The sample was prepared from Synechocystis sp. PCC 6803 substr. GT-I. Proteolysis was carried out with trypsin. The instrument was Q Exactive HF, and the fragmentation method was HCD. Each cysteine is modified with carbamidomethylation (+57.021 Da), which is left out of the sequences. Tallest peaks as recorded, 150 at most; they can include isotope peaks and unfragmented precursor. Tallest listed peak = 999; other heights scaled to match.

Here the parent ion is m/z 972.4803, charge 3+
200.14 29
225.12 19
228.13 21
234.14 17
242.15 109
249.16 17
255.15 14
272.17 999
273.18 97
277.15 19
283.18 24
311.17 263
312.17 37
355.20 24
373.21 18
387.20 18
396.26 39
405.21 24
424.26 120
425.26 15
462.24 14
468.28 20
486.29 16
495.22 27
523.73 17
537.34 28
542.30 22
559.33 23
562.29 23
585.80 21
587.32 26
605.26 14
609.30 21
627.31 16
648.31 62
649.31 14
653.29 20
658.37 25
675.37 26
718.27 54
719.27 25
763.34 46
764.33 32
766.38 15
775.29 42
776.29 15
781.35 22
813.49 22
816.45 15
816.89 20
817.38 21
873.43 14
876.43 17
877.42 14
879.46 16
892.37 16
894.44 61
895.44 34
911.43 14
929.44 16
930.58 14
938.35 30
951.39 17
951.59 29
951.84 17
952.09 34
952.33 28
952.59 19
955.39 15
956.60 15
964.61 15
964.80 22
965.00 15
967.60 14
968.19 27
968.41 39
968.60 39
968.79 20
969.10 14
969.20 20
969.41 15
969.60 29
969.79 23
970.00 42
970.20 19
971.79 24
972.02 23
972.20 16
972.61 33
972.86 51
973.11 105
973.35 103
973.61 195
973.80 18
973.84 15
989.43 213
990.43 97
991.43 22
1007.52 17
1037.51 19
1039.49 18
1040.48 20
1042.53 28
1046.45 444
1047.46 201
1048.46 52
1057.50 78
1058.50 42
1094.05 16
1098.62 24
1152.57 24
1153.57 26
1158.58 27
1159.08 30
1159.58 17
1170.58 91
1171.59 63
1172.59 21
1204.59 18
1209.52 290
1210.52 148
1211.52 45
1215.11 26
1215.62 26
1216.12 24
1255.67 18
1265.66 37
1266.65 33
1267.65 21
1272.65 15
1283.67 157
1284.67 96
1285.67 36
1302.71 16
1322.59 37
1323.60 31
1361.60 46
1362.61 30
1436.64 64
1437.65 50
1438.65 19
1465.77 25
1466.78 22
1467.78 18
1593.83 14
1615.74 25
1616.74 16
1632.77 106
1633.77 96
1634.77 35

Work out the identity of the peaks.
272.17 → y2 +PR
387.20 → y3 +D
648.31 → y5 +NF
763.34 → y6 +D
892.37 → y7 +E
989.43 → y8 +P
495.22 → y8^2
1046.45 → y9 +G
523.73 → y9^2
1209.52 → y10 +Y
605.26 → y10^2
1436.64 → y12 +NL
1632.77 → y14 +PV
816.89 → y14^2
873.43 → y15^2 +L
242.15 → b2 +LQ
405.21 → b3 +Y
462.24 → b4 +G
609.30 → b5 +F
781.35 → b7 +N[Deamidated]G
894.44 → b8 +I
1057.50 → b9 +Y
1170.58 → b10 +L
1283.67 → b11 +L
1593.83 → b14 +PVN
255.15 → y2-17
653.29 → y11-17^2
1615.74 → y14-17
225.12 → b2-17
764.33 → b7-17
876.43 → b8-18
1039.49 → b9-18
1040.48 → b9-17
1152.57 → b10-18
1265.66 → b11-18
1255.67 → a11
200.14 → internal-NL-28
228.13 → internal-NL
249.16 → internal-IY-28
277.15 → internal-IY
311.17 → internal-PVN
424.26 → internal-LPVN
587.32 → internal-PVNLY
718.27 → internal-PEDNFD
273.18 → y2 13C
312.17 → internal-PVN 13C
649.31 → y5 13C
719.27 → internal-PEDNFD 13C
877.42 → b8-18 13C
895.44 → b8 13C
990.43 → y8 13C
991.43 → y8 13C2
1047.46 → y9 13C
1048.46 → y9 13C2
1058.50 → b9 13C
1153.57 → b10-18 13C
1171.59 → b10 13C
1172.59 → b10 13C2
1210.52 → y10 13C
1211.52 → y10 13C2
1266.65 → b11-18 13C
1267.65 → b11-18 13C2
1284.67 → b11 13C
1285.67 → b11 13C2
1437.65 → y12 13C
1438.65 → y12 13C2
1616.74 → y14-17 13C
1633.77 → y14 13C
1634.77 → y14 13C2

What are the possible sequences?
* LQYGFN[Deamidated]GIYLLPVNLYGPEDNFDPR, fairly confident, 95%

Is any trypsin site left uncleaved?
It has none.

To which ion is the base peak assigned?
The identity of the m/z 272.17 peak is y2: the last 2 residues (PR), charge 1+.